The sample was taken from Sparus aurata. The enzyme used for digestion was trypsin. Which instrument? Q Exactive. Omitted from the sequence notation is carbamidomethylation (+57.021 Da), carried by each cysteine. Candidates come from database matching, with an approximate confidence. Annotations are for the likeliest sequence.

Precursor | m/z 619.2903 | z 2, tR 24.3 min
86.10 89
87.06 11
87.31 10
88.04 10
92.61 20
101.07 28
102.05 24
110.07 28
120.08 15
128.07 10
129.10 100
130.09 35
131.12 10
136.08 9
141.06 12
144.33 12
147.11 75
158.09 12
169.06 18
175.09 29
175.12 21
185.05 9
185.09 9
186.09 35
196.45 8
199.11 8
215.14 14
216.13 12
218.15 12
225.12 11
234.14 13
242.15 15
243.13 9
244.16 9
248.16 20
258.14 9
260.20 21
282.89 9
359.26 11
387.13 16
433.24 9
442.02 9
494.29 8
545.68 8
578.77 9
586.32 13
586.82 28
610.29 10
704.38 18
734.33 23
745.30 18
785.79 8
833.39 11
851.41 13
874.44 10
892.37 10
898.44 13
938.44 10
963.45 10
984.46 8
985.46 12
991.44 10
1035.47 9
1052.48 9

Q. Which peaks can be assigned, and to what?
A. 86.10 immonium L/I, 87.06 immonium N, 88.04 immonium D, 102.05 immonium E, 129.10 y1-H2O, 130.09 y1-NH3, 147.11 y1, 158.09 a2, 169.06 b2-NH3, 186.09 b2, 260.20 y2, 359.26 y3, 704.38 y6, 851.41 y7, 874.44 y8-CH4SO, 938.44 y8, 1035.47 y9-NH3, 1052.48 y9

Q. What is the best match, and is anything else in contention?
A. ANNSM(ox)DTEVLK (firm, 99%)